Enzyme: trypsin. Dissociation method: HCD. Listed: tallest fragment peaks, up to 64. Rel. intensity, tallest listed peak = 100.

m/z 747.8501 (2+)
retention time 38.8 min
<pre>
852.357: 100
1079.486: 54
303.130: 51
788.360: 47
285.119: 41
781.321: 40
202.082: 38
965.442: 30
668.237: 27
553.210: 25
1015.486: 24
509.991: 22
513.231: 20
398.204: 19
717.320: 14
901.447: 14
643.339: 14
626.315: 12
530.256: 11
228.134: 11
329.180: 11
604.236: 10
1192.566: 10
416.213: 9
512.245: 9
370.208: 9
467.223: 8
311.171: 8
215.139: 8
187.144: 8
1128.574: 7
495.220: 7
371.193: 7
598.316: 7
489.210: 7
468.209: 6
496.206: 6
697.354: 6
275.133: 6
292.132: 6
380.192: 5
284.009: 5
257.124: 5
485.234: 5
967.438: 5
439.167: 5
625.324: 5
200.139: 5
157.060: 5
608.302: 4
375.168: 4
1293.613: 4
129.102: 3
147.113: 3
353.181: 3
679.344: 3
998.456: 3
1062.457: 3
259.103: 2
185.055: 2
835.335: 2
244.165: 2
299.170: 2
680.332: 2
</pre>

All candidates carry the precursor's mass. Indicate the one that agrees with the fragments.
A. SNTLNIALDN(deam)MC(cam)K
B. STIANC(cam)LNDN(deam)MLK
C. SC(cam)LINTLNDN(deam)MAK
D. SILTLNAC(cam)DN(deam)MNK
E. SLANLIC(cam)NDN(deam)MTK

SNTLNIALDN(deam)MC(cam)K, listed as A. Count of matched b and y ions: 14 for A, 1 for B, 1 for C, 1 for D and 1 for E.

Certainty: 0.99
Interpreted peaks:
* 147.113 = y1
* 553.210 = y4
* 668.237 = y5
* 781.321 = y6
* 852.357 = y7
* 965.442 = y8
* 1079.486 = y9
* 1192.566 = y10
* 1293.613 = y11
* 202.082 = b2
* 303.130 = b3
* 416.213 = b4
* 530.256 = b5
* 643.339 = b6
* 129.102 = y1-H2O
* 835.335 = y7-NH3
* 1062.457 = y9-NH3
* 185.055 = b2-NH3
* 285.119 = b3-H2O
* 398.204 = b4-H2O
* 512.245 = b5-H2O
* 513.231 = b5-NH3
* 625.324 = b6-H2O
* 626.315 = b6-NH3
* 697.354 = b7-NH3
* 275.133 = a3
* 187.144 = int(TL-CO)
* 200.139 = int(LN-CO)
* 215.139 = int(TL)
* 228.134 = int(LN)
* 299.170 = int(NIA)
* 311.171 = int(NTL-H2O)
* 329.180 = int(NTL)